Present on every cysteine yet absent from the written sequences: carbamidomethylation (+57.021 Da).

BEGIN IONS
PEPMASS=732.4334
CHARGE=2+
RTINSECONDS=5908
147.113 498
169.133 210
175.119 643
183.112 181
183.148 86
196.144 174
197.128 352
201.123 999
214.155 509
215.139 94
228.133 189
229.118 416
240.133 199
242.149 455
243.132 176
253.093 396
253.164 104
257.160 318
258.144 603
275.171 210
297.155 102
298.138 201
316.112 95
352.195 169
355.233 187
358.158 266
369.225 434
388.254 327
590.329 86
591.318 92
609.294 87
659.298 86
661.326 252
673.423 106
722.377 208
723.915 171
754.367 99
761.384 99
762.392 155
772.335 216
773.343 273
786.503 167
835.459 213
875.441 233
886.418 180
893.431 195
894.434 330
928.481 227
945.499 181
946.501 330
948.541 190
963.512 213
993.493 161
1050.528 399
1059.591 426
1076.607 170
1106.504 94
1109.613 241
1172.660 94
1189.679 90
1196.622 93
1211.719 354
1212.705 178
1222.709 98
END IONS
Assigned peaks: 147.113 is y1, 275.171 is y2, 388.254 is y3, 673.423 is y6, 786.503 is y7, 1222.709 is y11, 242.149 is b2, 355.233 is b3, 1076.607 is b10, 1189.679 is b11, 257.160 is y2-H2O, 258.144 is y2-NH3, 661.326 is b6-NH3, 946.501 is b9-NH3, 1172.660 is b11-NH3, 214.155 is a2, 723.915 is precursor-NH3++, 352.195 is int. HLT
Peptide call: QLLGEHLTAILQK - 99%
Mods: none
Chemical formula: C66H114N18O19
Error: +1.0 ppm
Matched intensity: 31%
Bond coverage: 7 of 12
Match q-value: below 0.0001
Observed mass: 1462.852 Da

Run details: Sample organism: Homo sapiens. Conditions of this sample: material: primary meningeal cells; extract: tryptic digest, total proteome. Proteins were cut into peptides with trypsin. The data come from Q Exactive HF.